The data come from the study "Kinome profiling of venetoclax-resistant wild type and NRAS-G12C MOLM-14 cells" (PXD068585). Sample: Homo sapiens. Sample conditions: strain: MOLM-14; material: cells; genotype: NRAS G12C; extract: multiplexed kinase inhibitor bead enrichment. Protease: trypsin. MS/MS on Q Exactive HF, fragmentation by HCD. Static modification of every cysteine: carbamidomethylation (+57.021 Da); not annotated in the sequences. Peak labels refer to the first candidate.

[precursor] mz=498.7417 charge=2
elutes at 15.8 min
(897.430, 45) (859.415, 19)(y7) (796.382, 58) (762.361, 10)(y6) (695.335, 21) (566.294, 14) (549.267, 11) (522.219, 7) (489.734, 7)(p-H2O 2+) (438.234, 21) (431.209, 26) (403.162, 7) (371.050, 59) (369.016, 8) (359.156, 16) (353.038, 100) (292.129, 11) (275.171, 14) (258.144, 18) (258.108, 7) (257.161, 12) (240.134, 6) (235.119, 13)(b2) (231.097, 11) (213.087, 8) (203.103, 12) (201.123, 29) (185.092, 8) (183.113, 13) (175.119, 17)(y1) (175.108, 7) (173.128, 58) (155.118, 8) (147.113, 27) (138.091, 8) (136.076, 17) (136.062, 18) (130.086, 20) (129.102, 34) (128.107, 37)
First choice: HPSEEELR
Estimated confidence: 90%
Modified residues: none; Chemical formula: C41H65N13O16; Mass error: +1.6 ppm; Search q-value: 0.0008; Protein: Transmembrane protein 161A (TMEM161A, Q9NX61); Protein positions: 42-49; Protein's organism: Homo sapiens; Observed mass: 995.469 Da
Further peaks fit a co-eluting peptide: VTTEQYQK (2+), giving y1 147.11, b2 201.12, y2 275.17, y3 438.23, y4 566.29, y5 695.34, y6 796.38, y7 897.43